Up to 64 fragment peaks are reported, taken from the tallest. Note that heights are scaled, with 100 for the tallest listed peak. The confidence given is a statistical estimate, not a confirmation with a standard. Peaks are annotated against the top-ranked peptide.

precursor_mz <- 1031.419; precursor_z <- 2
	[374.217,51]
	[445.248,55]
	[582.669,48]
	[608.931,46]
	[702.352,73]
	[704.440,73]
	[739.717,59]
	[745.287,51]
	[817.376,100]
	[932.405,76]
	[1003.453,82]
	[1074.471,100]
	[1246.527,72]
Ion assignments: {"y3": 374.217, "y4": 445.248, "y7": 702.352, "y8": 817.376, "y9": 932.405, "y10": 1003.453, "y11": 1074.471, "y13": 1246.527}
Sequence: AAGGEGGDGGSGDAADDAGEAQAR
Confidence: 90%
PTMs: none
Explained intensity: 69%
Cleavages seen: 8 of 23
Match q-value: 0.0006
Source protein: Uncharacterized protein (CHLRE_07g345350v5, A0A2K3DKV2)
Protein positions: 531-554
Protein's organism: Chlamydomonas reinhardtii
Neutral mass: 2060.823 Da

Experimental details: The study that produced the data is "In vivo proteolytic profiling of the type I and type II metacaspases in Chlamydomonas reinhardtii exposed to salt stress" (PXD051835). Sample organism: Chlamydomonas reinhardtii. Protease for the digest: trypsin. Acquisition was done on Q Exactive HF.